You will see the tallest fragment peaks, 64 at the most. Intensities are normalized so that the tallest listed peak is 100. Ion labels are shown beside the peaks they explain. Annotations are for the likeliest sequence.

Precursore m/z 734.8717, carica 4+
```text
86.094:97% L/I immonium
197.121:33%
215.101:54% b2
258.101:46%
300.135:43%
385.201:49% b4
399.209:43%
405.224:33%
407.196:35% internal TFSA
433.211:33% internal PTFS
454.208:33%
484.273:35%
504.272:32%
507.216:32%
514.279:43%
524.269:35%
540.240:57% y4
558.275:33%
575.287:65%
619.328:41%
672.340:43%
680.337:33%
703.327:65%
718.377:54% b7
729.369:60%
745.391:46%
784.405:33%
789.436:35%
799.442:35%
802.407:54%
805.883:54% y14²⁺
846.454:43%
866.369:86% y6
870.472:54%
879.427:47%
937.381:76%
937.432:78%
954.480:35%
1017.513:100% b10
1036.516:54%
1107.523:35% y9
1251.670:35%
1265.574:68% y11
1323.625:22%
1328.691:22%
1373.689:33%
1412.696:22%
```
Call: DVVAYAVQNGIPVPTFSAAVAYYDSYR (fairly confident, 90%)
Error: +6.3 ppm
Share of listed intensity explained: 33%
Bonds covered: 9 of 26
Source protein: 6-phosphogluconate dehydrogenase, decarboxylating (gnd, P00350)
Position in protein: 406-432
Organism: Escherichia coli
Neutral mass: 2935.458 Da

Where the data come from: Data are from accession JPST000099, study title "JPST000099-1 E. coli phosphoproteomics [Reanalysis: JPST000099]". Sample species: Escherichia coli. Recorded for this sample: extract: phosphopeptide enrichment. Enzymatic digestion was performed using trypsin. The peptides were measured on TripleTOF 5600.